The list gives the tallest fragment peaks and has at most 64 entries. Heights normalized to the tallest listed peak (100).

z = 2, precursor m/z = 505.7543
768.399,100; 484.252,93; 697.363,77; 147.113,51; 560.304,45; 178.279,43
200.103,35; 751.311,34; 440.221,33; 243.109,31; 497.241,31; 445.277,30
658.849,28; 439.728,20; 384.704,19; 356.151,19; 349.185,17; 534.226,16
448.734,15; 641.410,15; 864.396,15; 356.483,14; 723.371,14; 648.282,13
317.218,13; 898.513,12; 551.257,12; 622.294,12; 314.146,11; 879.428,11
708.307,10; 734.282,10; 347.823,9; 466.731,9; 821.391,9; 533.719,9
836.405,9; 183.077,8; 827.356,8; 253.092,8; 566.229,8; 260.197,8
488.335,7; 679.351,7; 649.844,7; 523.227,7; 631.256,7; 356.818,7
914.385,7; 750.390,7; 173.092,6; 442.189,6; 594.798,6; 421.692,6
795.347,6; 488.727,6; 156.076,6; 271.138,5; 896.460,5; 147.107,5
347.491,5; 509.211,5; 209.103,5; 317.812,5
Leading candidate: [+43.0058]-AQAHDGAGLK
Conf.: good
Other possibilities: nothing close
Mods: carbamylation on the N-terminus
Theoretical neutral mass: 1009.4941 Da
Precursor error: -0.1 ppm
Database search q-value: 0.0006
From protein: Pleckstrin homology domain-containing family M member 1 (PLEKHM1, Q9Y4G2)
Protein's organism: Homo sapiens
Neutral mass: 1009.494 Da
Matched peaks: y1 = 147.113, int QA = 200.103, int AH = 209.103, b2 = 243.109, int HD = 253.092, y2 = 260.197, b3 = 314.146, y3 = 317.218, y7++ = 349.185, y8++ = 384.704, y9-H2O++ = 439.728, y9-NH3++ = 440.221, y5 = 445.277, y9++ = 448.734, prec-NH3++ = 497.241, y6 = 560.304, b5 = 566.229, y7-H2O = 679.351, y7 = 697.363, b8-NH3 = 734.282, y8-H2O = 750.390, b8 = 751.311, y8 = 768.399, a9 = 836.405, b9 = 864.396, y9-NH3 = 879.428, y9 = 896.460

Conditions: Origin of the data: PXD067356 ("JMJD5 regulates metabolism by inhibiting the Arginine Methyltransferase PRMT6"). The study's record names Homo sapiens and Mus musculus. Sample conditions: genotype: JMJD5 catalytically dead mutant. Proteolysis was carried out with trypsin. Spectra were acquired by HCD fragmentation; the instrument was Orbitrap Fusion Lumos.